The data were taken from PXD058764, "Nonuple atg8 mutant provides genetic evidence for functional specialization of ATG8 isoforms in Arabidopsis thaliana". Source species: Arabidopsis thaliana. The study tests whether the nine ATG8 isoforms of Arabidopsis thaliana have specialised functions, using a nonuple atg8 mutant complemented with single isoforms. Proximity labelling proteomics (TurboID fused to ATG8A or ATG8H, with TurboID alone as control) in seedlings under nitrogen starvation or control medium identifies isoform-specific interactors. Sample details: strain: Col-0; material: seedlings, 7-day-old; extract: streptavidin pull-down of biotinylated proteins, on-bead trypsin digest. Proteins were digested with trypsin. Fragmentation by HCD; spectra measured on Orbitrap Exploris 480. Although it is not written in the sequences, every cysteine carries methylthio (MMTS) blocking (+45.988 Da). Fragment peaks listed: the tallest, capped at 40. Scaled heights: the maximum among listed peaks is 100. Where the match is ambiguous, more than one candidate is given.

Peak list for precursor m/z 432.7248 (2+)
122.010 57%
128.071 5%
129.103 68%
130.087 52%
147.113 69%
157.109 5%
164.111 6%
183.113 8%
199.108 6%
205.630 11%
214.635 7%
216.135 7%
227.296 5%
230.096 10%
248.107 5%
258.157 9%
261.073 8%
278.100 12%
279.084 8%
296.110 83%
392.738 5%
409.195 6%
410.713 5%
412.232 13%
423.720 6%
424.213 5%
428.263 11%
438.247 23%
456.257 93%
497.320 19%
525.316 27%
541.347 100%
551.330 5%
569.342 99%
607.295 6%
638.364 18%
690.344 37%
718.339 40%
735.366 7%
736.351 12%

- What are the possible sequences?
  RTPTICK
Probability correct: 99%

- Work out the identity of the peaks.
  y1-H2O at 129.103, y1-NH3 at 130.087, y1 at 147.113, internal TP at 199.108, b2 at 258.157, y2-H2O at 278.100, y2-NH3 at 279.084, y2 at 296.110, y3 at 409.195, precursor-H2O(2+) at 423.720, precursor-NH3(2+) at 424.213, a4 at 428.263, b4-H2O at 438.247, b4 at 456.257, a5 at 541.347, b5-H2O at 551.330, b5 at 569.342, y5 at 607.295, a6 at 690.344, b6 at 718.339

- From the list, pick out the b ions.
  b2, b4, b5 and b6.

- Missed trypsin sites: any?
  The missed-cleavage count is 1, with no cut after R1.

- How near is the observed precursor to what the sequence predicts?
  The calculated value is m/z 432.7251, and the resulting error is -0.8 ppm.

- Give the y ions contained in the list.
  y1, y2, y3 and y5.